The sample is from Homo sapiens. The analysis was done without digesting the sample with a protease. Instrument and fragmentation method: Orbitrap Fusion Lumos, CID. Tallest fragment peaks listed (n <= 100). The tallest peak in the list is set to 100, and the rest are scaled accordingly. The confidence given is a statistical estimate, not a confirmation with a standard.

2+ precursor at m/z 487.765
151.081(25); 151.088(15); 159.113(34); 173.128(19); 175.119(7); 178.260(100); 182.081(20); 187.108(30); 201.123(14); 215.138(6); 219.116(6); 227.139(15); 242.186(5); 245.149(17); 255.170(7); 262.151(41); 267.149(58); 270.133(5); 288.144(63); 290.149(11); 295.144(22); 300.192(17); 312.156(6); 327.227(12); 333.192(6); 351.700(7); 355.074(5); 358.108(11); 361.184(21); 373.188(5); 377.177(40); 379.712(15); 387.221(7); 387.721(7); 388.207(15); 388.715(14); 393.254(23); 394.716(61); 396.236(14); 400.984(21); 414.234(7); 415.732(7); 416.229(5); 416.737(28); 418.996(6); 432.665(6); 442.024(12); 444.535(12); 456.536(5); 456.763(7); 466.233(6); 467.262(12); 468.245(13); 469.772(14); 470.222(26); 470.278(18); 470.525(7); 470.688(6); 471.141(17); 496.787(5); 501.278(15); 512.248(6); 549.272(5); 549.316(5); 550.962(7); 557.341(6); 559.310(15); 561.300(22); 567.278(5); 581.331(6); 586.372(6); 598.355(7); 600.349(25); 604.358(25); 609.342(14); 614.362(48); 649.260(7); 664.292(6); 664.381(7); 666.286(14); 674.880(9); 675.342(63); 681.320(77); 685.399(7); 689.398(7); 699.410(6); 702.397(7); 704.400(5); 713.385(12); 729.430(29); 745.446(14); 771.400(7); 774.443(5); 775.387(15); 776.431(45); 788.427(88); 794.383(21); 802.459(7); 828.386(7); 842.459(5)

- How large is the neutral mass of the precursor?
  973.515 Da, the result of (m/z minus 1.00728) times 2.

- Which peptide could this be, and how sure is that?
  SVINAIDSR, firm

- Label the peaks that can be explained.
  175.119,y(1)
262.151,y(2)
377.177,y(3)
561.300,y(5)
675.342,y(6)
788.427,y(7)
394.716,y(7)++
187.108,b(2)
300.192,b(3)
414.234,b(4)
598.355,b(6)
713.385,b(7)
771.400,y(7)-NH3
467.262,b(5)-H2O
468.245,b(5)-NH3
581.331,b(6)-NH3
159.113,a(2)

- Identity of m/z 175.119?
  For m/z 175.119, the assignment is y(1): the last residue (R), charge 1+.